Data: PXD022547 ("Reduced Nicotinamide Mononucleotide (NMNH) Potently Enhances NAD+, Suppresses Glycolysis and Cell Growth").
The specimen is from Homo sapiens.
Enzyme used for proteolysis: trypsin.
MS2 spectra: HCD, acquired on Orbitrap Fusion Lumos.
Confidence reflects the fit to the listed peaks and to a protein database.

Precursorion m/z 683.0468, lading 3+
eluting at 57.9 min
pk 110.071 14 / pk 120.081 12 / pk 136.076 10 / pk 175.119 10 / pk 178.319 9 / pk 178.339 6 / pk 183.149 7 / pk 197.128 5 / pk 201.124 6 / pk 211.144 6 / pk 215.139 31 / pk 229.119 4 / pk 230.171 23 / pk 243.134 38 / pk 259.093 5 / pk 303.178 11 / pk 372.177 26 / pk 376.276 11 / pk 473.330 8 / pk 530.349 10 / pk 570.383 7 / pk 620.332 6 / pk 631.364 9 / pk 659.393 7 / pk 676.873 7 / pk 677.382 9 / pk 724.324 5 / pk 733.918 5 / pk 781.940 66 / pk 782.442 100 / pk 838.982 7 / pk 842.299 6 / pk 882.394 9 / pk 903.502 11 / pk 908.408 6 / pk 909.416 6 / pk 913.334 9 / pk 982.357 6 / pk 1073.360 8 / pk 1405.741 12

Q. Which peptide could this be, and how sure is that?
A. LEEIPLIK(+229.16)SAYEEQR (very high)

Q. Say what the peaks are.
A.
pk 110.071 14 unassigned / pk 120.081 12 unassigned / pk 136.076 10 imm Y / pk 175.119 10 y1 / pk 178.319 9 unassigned / pk 178.339 6 unassigned / pk 183.149 7 internal-IP-CO / pk 197.128 5 unassigned / pk 201.124 6 unassigned / pk 211.144 6 internal-IP / pk 215.139 31 a2 / pk 229.119 4 unassigned / pk 230.171 23 intact tag / pk 243.134 38 b2 / pk 259.093 5 internal-EE / pk 303.178 11 y2 / pk 372.177 26 b3 / pk 376.276 11 unassigned / pk 473.330 8 unassigned / pk 530.349 10 unassigned / pk 570.383 7 unassigned / pk 620.332 6 y8++ / pk 631.364 9 unassigned / pk 659.393 7 unassigned / pk 676.873 7 y9++ / pk 677.382 9 unassigned / pk 724.324 5 y5 / pk 733.918 5 unassigned / pk 781.940 66 y11++ / pk 782.442 100 y11++ isotope / pk 838.982 7 unassigned / pk 842.299 6 unassigned / pk 882.394 9 y7 / pk 903.502 11 unassigned / pk 908.408 6 unassigned / pk 909.416 6 unassigned / pk 913.334 9 unassigned / pk 982.357 6 unassigned / pk 1073.360 8 unassigned / pk 1405.741 12 unassigned

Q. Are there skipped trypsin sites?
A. 1, namely after K8.

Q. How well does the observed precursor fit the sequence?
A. The calculated m/z is 683.0473, so the error is -0.7 ppm.

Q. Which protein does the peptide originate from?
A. Eukaryotic translation initiation factor 3 subunit A (EIF3A, Q14152), residues 704 to 718.

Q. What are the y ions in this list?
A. y1, y2, y5, y7, y8, y9 and y11.